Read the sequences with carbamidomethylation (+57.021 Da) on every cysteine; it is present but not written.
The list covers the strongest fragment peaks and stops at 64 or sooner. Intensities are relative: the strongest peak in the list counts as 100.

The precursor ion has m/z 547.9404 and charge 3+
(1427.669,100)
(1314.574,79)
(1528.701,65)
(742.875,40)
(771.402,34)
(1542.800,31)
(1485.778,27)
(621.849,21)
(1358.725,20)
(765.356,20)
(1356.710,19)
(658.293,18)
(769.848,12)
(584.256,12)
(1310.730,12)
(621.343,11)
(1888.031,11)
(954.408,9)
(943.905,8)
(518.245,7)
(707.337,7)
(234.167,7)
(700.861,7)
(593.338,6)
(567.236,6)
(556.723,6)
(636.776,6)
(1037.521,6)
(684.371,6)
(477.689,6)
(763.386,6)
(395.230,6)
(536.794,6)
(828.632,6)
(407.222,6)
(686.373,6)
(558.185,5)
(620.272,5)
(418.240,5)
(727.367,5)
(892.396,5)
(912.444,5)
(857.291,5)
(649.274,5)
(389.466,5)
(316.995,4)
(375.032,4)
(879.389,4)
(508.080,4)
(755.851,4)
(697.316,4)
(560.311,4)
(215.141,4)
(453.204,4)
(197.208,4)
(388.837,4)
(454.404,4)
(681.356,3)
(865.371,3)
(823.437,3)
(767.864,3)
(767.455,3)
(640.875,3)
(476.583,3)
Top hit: ITIFGRPGCGFCTR
Match probability: 0.70
Lower-ranked matches: none close
Peaks accounted for:
- b2, 215.14
- y10++, 584.26
- y11-NH3++, 649.27
- y13-H2O++, 755.85
- b7-H2O, 767.46
- y8, 954.41
- y11, 1314.57
- y12, 1427.67
- y13, 1528.70

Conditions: Enzyme: trypsin. Which instrument? timsTOF Pro.